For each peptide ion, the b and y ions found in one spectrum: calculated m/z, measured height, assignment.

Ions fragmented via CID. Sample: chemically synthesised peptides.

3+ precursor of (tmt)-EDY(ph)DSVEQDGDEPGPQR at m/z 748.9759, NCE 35
[277.656, 7] y5²⁺
[359.213, 1] b1
[400.230, 6] y3
[457.252, 5] y4
[474.240, 2] b2
[549.744, 11] y10²⁺
[554.305, 100] y5
[614.265, 12] y11²⁺
[663.800, 3] y12²⁺
[683.347, 12] y6
[707.316, 4] y13²⁺
[717.269, 26] b3
[764.829, 1] y14²⁺
[798.374, 4] y7
[832.296, 6] b4
[855.396, 12] y8
[886.344, 1] y15²⁺
[919.328, 8] b5
[970.422, 10] y9
[1018.397, 40] b6
[1098.481, 4] y10
[1147.439, 21] b7
[1227.524, 1] y11
[1275.498, 7] b8
[1390.525, 3] b9
[1691.616, 3] b12

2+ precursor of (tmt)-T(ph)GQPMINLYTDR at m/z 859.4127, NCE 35
[391.194, 2] y3
[411.184, 13] b1
[468.206, 2] b2
[554.257, 8] y4
[561.784, 2] y9²⁺
[596.264, 50] b3
[625.814, 2] y10²⁺
[667.341, 8] y5
[781.384, 25] y6
[824.357, 9] b5
[894.468, 7] y7
[937.442, 9] b6
[1025.508, 3] y8
[1051.484, 4] b7
[1122.561, 100] y9
[1164.569, 7] b8
[1250.620, 4] y10
[1307.641, 48] y11
[1327.632, 3] b9
[1428.680, 2] b10
[1543.707, 11] b11

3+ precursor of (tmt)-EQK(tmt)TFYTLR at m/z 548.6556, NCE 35
[175.119, 13] y1
[288.203, 4] y2
[359.213, 15] b1
[389.251, 4] y3
[422.768, 11] b3²⁺
[473.292, 22] b4²⁺
[487.271, 4] b2
[579.348, 9] y7²⁺
[628.358, 55] b6²⁺
[643.377, 40] y8²⁺
[678.882, 100] b7²⁺
[699.382, 15] y5
[735.424, 47] b8²⁺
[800.430, 5] y6

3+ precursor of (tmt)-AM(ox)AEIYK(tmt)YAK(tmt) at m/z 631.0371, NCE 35
[610.376, 100] y3
[622.394, 2] y6²⁺
[641.367, 1] b7²⁺
[722.899, 2] b8²⁺

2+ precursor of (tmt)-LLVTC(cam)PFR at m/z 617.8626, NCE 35
[175.119, 3] y1
[343.254, 69] b1
[419.240, 17] y3
[456.338, 60] b2
[555.407, 54] b3
[579.271, 14] y4
[656.454, 24] b4
[680.318, 43] y5
[779.387, 64] y6
[816.485, 68] b5
[892.471, 100] y7
[913.538, 1] b6
[1060.606, 30] b7

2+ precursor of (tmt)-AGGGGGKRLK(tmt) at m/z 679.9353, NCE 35
[358.229, 1] b2
[376.276, 100] y1
[415.250, 5] b3
[444.303, 11] y6²⁺
[472.272, 47] b4
[472.814, 9] y7²⁺
[489.360, 65] y2
[529.293, 38] b5
[586.315, 19] b6
[773.556, 84] y4
[830.577, 1] y5
[870.511, 80] b8
[887.599, 56] y6
[983.595, 70] b9
[1001.642, 12] y8